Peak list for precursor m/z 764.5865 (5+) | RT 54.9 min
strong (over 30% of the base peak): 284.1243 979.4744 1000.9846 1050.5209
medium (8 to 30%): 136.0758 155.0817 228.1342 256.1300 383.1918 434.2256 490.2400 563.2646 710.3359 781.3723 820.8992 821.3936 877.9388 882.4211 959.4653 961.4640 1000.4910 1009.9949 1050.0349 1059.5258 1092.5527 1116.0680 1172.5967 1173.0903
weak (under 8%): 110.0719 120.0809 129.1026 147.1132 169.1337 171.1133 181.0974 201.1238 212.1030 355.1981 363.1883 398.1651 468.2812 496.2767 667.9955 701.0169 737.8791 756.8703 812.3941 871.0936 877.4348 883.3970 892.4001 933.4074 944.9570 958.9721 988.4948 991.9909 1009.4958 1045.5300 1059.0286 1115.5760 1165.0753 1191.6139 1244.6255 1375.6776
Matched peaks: 147.1132 y1 +K; 363.1883 y3 +SE; 434.2256 y4 +A; 563.2646 y5 +E; 710.3359 y6 +F; 781.3723 y7 +A; 882.4211 y8 +T; 979.4744 y9 +P; 490.2400 y9(2+); 1092.5527 y10 +L; 1191.6139 y11 +V; 737.8791 y14(2+) +PGE; 171.1133 b2 +LG; 1244.6255 b12; 1375.6776 b13 +M; 756.8703 b14(2+) +H; 821.3936 b15(2+) +E; 877.9388 b16(2+) +I; 959.4653 b17(2+) +Y; 1009.9949 b18(2+) +T; 1059.5258 b19(2+) +V; 1116.0680 b20(2+) +L; 1173.0903 b21(2+) +N; 129.1026 y1-18; 961.4640 y9-18; 812.3941 b15-18(2+); 1000.9846 b18-18(2+); 1050.5209 b19-18(2+); 155.0817 int. PG; 201.1238 int. TV; 212.1030 int. NP; 228.1342 int. LN; 284.1243 int. PGE; 383.1918 int. PGEV; 398.1651 int. NPGE; 496.2767 int. PGEVL; 110.0719 imm. H; 120.0809 imm. F; 136.0758 imm. Y
ID: LGTIRPSSSVMN(+0.98)MHEIYTVLNPGEVLPTAFEASEK
How sure: 0.99
Other candidates: none
Elemental formula: C168H268N42O55S2
Calculated mass: 3817.8907 Da
Observed mass: 3817.896 Da
Order not shown by the fragments: L1-G2, T3-N12, P22-E24, S33-E34

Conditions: The sample originates from Homo sapiens. The digesting enzyme was trypsin. Fragmentation mode: HCD.